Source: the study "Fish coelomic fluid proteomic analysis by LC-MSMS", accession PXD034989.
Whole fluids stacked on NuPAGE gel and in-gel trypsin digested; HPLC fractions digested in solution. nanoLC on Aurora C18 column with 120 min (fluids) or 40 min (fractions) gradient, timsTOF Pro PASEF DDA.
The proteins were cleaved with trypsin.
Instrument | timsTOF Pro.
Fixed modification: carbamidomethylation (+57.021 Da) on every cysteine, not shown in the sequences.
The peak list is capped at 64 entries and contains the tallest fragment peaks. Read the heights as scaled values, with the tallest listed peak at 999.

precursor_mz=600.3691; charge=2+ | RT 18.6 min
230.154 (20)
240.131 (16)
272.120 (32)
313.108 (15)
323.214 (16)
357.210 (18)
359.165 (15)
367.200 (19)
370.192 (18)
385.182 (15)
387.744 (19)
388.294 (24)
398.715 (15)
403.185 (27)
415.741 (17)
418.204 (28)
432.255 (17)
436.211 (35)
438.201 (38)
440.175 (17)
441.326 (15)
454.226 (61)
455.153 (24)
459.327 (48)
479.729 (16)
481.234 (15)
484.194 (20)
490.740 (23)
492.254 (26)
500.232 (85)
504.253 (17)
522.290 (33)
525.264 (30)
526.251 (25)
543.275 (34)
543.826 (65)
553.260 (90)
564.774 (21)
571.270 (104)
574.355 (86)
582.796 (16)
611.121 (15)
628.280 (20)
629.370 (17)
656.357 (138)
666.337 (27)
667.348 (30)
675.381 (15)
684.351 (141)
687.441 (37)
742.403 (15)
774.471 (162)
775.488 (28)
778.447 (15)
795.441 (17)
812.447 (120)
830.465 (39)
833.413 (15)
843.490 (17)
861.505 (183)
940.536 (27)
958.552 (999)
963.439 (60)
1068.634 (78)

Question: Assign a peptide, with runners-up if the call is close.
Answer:
1. LKPSSLDALKK (very strong, 99%)

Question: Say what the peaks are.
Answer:
* 387.744 = y7++
* 388.294 = y3
* 403.185 = internal-SSLD
* 459.327 = y4
* 500.232 = internal-PSSLD
* 543.826 = y10++
* 571.270 = internal-PSSLDA
* 574.355 = y5
* 687.441 = y6
* 774.471 = y7
* 812.447 = b8
* 843.490 = y8-H2O
* 861.505 = y8
* 940.536 = y9-H2O
* 958.552 = y9
* 1068.634 = y10-H2O

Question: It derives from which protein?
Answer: Alpha-2-macroglobulin (LOC109103359, A0A9R0AEQ3, Cyprinus carpio), residues 1431 to 1441.

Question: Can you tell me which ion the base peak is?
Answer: The peak at m/z 958.552 comes from y9, that is, the last 9 residues (PSSLDALKK), charge 1+.